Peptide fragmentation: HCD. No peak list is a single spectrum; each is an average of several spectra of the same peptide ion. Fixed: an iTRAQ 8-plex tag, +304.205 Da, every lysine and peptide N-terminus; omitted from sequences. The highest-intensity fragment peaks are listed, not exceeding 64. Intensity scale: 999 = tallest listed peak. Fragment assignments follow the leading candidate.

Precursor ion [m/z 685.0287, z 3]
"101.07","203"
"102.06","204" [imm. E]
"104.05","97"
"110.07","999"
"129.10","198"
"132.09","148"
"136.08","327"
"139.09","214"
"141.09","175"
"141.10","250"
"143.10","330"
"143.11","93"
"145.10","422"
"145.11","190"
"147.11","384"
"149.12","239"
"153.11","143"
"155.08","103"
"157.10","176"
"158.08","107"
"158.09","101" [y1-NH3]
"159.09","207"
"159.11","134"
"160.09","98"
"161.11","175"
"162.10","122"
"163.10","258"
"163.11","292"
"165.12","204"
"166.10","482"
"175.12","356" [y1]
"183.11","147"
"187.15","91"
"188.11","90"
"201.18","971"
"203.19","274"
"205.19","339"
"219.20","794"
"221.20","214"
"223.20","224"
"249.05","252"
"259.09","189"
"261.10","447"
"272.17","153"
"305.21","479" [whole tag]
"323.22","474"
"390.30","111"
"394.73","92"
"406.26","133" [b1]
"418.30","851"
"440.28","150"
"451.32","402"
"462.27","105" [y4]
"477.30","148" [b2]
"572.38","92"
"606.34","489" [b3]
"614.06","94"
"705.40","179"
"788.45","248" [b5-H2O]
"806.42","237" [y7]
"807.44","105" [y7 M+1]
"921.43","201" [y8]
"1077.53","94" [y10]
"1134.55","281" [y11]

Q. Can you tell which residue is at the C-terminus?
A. Arginine (R)

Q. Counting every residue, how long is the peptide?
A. Number of residues: 17.

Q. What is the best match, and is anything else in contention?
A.
- TAEVTLGGVDTNELSSR | very strong

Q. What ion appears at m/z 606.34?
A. The peak at m/z 606.34 belongs to b3, i.e. the first 3 residues (TAE), charge 1+.